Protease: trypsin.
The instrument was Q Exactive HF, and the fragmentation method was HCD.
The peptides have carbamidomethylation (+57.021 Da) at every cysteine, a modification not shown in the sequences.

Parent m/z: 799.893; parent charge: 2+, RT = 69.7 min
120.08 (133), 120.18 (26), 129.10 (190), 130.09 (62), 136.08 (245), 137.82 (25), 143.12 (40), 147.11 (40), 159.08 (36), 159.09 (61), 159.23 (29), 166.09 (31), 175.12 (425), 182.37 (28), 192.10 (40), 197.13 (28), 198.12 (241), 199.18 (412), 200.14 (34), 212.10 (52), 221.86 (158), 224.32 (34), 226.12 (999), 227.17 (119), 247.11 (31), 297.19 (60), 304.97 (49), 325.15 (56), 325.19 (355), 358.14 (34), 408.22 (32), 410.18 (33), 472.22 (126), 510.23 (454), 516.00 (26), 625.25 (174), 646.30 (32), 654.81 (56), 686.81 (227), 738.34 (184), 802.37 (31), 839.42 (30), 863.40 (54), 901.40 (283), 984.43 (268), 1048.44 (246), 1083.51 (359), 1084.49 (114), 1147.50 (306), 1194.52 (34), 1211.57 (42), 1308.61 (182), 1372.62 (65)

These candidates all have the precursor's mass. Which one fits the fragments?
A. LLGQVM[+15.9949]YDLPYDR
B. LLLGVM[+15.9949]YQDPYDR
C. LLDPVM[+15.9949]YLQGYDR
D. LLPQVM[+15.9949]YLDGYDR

Choice D, LLPQVM[+15.9949]YLDGYDR. How many b and y ions match? 4 for A, 4 for B, 5 for C and 10 for D.

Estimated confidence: very high, 99%
Ion assignments: 136.08: imm Y | 175.12: y1 | 198.12: PQ-CO internal | 199.18: a2 | 226.12: PQ internal | 227.17: b2 | 247.11: VM[+15.9949] internal | 325.19: PQV internal | 472.22: PQVM[+15.9949] internal | 510.23: y4 | 625.25: y5 | 654.81: y11-CH4SO²⁺ | 686.81: y11²⁺ | 738.34: y6 | 901.40: y7 | 984.43: y8-CH4SO | 1048.44: y8 | 1083.51: y9-CH4SO | 1147.50: y9 | 1211.57: y10-CH4SO | 1372.62: y11